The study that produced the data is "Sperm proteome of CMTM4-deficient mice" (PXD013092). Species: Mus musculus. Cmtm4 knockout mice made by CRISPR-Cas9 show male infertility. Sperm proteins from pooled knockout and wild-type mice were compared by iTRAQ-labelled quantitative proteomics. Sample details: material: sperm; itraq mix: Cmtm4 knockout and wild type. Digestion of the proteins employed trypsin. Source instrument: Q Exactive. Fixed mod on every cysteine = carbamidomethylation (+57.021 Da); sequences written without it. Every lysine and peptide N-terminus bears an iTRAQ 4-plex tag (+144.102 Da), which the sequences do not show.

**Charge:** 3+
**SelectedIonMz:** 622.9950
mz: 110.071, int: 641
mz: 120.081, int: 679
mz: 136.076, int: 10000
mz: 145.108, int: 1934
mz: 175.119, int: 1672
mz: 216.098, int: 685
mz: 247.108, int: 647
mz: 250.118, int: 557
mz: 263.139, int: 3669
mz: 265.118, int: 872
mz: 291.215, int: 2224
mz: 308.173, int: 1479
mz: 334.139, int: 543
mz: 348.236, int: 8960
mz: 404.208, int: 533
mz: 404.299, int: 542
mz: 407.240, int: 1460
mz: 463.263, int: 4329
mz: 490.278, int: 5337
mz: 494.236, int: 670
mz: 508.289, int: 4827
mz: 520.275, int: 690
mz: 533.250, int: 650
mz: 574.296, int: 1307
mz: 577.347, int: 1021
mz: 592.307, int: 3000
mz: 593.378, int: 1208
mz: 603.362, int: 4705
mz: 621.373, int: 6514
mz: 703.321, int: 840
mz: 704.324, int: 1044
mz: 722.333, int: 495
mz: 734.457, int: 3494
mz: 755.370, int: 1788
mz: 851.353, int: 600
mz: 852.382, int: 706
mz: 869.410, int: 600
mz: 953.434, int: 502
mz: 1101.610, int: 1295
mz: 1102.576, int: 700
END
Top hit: YVTLIYTNYEN[+0.9840]GK (secure)
Molecular formula: C81[13C]6H131N17[15N]2O26
Calculated monoisotopic mass: 1865.9655 Da
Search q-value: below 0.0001
From protein: Glutathione S-transferase P 1 (Gstp1, P19157)
Location: 104-116
Organism: Mus musculus
Peak identities:
136.08  imm(Y)
348.24  y2
621.37  b4
490.28  b3-H2O
508.29  b3
603.36  b4-H2O
463.26  y3
734.46  b5
592.31  y4
291.22  y1
145.11  whole tag
755.37  y5
308.17  b1
407.24  b2
574.30  y4-H2O
593.38  a4
265.12  internal-YT
852.38  y6-NH3
216.10  internal-TN
247.11  internal-YT-H2O
869.41  y6
953.43  y7-NH3